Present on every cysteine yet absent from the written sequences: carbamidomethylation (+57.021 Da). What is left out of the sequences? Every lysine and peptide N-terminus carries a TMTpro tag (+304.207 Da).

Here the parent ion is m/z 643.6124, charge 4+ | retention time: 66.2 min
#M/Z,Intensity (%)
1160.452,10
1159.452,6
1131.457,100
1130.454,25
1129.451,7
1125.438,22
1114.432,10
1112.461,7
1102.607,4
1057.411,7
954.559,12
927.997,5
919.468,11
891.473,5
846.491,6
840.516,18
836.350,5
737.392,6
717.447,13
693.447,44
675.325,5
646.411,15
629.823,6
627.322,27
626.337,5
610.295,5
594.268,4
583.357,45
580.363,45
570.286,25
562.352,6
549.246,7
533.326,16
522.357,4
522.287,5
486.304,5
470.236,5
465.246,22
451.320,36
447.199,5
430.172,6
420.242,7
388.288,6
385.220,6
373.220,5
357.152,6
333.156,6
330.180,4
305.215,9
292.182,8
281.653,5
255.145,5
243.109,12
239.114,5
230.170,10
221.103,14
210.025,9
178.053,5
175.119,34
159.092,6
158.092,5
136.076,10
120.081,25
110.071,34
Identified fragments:
175.119 → y1+
373.220 → y3+
486.304 → y4+
583.357 → y5+
292.182 → y5++
927.997 → y16++
420.242 → b1+
533.326 → b2+
646.411 → b3+
717.447 → b4+
846.491 → b5+
1102.607 → b7+
737.392 → b10++
158.092 → y1-NH3+
255.145 → y2-NH3+
110.071 → imm H
305.215 → tag ion
Match: DLLAEQQPHHLTTTVPLTPR
ID confidence: 99%
Mods: only the fixed ones; Molecular formula: C108[13C]7H188N30[15N]2O34; Precursor error: +2.5 ppm; Bonds covered: 11 of 19; Organism: Mus musculus; Precursor neutral mass: 2570.420 Da; Stretches of unproven order: P8-H10, L11-V15, T18-P19

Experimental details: The study covers Acyrthosiphon pisum and Mus musculus. The study introduces SDC-ACE, an enrichment method for S-palmitoylated peptides based on their co-precipitation with sodium deoxycholate under acidic conditions. It is applied to mouse brain, to six mouse tissues compared by TMTpro labelling, and to brains of diabetic db/db mice versus wild type. Conditions of this sample: material: tissue membrane protein fraction (pooled TMT mix of six tissues); tmt channels: kidney, heart, brain, liver, brown adipose tissue, white adipose tissue (2 replicates each), tissue mixture; extract: SDC-ACE enriched de-palmitoylated peptides; method: TMTpro labelling, high pH RP fractionation, Orbitrap Exploris 480, HCD; fraction: high pH fraction 04. Proteins were subjected to digestion with trypsin. MS/MS fragmentation: HCD.